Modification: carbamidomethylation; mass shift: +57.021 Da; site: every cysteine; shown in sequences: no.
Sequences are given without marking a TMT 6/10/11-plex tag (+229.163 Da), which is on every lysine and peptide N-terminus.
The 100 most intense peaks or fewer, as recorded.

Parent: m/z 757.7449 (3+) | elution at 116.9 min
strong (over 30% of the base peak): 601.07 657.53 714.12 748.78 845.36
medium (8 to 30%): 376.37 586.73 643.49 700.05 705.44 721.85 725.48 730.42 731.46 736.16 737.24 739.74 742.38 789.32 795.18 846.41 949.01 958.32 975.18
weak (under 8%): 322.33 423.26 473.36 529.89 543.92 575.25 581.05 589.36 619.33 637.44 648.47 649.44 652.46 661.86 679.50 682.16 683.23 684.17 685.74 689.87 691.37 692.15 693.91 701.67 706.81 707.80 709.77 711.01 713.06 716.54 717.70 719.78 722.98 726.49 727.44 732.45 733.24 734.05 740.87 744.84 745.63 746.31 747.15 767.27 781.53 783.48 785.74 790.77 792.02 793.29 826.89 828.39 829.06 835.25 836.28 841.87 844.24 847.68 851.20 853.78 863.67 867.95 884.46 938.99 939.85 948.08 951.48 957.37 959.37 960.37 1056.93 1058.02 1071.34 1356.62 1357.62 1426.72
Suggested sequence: VFLAECHNLLPEQDK (99%)
Monoisotopic mass: 2270.2135 Da
Backbone bonds with an ion: 8 of 14
Source protein: High affinity nerve growth factor receptor (NTRK1, P04629)
Protein's organism: Homo sapiens
Residues whose order the peaks leave open: V1-L3, A4-E5, H7-N8, P11-E12, Q13-D14
Matched peaks:
mz,ion
376.37,y1+
619.33,y3+
845.36,y5+
958.32,y6+
661.86,y9++
841.87,y12++
589.36,b3+
789.32,b5+
601.07,b8++
657.53,b9++
1426.72,b10+
714.12,b10++
730.42,y4-H2O+
846.41,y5+ iso1
959.37,y6+ iso1

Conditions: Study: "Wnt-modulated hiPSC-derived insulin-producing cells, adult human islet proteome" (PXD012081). Sample organism: Homo sapiens. Sample details: run type: fraction series; material: hiPSC-derived pancreatic endocrine cells and adult pancreatic islets (mixed in TMT pool); extract: basic pH reversed-phase peptide fraction. Digestion protease: trypsin. Mass spectrometer: Orbitrap Fusion. Fragmentation method: CID. Fragment masses are of low resolution, good to about 0.5 m/z.